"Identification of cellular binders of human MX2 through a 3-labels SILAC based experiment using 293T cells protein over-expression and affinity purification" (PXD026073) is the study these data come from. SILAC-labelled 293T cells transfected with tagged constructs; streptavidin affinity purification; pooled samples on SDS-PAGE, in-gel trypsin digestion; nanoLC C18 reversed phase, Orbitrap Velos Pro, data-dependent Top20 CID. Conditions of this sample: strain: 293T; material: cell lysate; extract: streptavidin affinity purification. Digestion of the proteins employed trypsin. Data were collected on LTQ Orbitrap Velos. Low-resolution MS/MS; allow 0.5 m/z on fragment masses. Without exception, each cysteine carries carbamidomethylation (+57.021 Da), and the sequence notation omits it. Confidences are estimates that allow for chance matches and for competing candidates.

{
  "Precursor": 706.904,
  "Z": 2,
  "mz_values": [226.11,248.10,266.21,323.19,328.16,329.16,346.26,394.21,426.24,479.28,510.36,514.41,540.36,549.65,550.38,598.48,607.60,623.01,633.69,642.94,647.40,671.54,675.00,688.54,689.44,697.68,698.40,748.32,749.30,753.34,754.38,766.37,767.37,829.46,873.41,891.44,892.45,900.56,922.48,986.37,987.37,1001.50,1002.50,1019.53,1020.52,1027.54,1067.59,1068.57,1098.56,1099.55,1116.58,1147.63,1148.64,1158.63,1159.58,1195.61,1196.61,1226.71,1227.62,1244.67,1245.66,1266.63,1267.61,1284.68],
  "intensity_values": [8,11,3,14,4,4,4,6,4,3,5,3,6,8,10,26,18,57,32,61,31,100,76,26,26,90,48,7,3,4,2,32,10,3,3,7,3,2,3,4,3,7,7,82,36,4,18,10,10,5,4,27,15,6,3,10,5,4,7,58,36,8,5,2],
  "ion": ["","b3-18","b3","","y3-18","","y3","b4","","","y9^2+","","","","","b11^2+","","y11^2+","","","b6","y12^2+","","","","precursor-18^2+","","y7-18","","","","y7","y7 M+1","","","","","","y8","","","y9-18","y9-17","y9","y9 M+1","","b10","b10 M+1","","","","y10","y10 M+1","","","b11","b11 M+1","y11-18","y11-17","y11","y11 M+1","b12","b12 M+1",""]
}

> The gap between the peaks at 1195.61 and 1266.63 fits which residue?
The residue matching the gap of 71.02 is alanine (A), residue mass 71.04.

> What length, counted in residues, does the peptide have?
The peptide is 13 residues long.

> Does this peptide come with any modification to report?
No reportable modification.

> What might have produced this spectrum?
APPKPRPPPEQAK
Match probability: 0.99
Next best: none

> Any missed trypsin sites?
No missed cleavages.

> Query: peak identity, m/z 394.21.
The peak at m/z 394.21 is assigned to b4, which represents the first 4 residues (APPK), charge 1+.

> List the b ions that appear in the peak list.
b3, b4, b6, b10, b11 and b12.